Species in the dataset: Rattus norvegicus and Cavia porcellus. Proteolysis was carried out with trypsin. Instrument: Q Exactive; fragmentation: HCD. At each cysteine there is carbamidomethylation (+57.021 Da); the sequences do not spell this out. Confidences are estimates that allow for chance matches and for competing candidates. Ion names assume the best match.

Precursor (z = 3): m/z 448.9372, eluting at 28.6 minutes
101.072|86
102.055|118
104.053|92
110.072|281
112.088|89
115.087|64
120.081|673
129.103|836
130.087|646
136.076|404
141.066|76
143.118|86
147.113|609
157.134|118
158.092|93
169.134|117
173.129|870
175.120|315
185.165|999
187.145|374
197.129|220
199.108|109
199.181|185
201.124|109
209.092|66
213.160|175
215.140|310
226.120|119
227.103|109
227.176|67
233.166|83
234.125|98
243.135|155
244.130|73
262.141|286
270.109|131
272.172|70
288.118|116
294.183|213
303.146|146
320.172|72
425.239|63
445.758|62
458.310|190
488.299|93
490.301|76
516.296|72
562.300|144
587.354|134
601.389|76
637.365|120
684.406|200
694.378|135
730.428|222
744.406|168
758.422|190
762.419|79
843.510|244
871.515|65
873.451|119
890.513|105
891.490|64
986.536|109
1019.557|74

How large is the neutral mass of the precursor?
M = (m/z − 1.00728) × 3 = 1343.790 Da.

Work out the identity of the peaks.
y1 at 147.113, y2 at 262.141, y7 at 890.513, y7++ at 445.758, y8 at 1019.557, b2 at 213.160, b7 at 871.515, y1-H2O at 129.103, y1-NH3 at 130.087, y2-H2O at 244.130, a2 at 185.165, a7 at 843.510, internal-PVID at 425.239, internal-YRPV at 516.296, internal-LEYR at 562.300, imm(E) at 102.055, imm(R-NH3) at 112.088, imm(Y) at 136.076

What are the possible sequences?
VILEYRPVIDK
Estimated probability: 99%

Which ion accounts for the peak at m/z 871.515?
The signal at m/z 871.515 is annotated b7: the first 7 residues (VILEYRP), charge 1+.